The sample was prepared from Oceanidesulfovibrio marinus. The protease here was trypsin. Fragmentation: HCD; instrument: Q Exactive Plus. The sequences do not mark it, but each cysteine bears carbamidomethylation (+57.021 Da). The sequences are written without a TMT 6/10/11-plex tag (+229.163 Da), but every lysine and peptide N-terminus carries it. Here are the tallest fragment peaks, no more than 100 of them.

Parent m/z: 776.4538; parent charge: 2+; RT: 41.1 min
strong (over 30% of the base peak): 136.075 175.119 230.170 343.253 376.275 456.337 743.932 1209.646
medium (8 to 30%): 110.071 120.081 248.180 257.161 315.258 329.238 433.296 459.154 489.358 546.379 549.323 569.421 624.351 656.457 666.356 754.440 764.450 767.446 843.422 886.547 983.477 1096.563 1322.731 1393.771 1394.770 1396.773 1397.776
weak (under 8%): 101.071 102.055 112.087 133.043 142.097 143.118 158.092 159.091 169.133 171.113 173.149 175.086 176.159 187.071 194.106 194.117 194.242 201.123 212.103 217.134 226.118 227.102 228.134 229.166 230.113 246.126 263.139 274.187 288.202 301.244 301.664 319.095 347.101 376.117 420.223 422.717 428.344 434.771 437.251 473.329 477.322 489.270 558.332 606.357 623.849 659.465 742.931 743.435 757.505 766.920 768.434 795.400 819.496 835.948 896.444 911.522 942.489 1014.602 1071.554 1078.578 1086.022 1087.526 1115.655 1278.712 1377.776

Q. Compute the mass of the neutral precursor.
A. Evaluating 2 × (m/z − 1.00728) gives 1550.893 Da.

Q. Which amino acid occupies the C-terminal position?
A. Residue: arginine (R).

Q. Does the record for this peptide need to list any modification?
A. None.

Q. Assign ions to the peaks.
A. 175.12 y_1+, 274.19 y_2+, 437.25 y_3+, 666.36 y_5+, 795.40 y_6+, 896.44 y_7+, 983.48 y_8+, 1096.56 y_9+, 1209.65 y_10+, 343.25 b_1+, 456.34 b_2+, 569.42 b_3+, 656.46 b_4+, 757.51 b_5+, 886.55 b_6+, 1014.60 b_7+, 1115.66 b_8+, 1278.71 b_9+, 1377.78 b_10+, 158.09 y_1-NH3+, 257.16 y_2-NH3+, 420.22 y_3-NH3+, 315.26 a_1+, 428.34 a_2+, 767.45 prec-H2O++, 201.12 internal-LS, 212.10 internal-QT-H2O, 230.11 internal-QT, 263.14 internal-YV, 101.07 imm(Q), 102.06 imm(E), 112.09 imm(R-NH3), 136.08 imm(Y), 230.17 intact tag

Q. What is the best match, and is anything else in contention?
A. LLLSTEQTYVR
Confidence: firm, 99%
Competing matches: -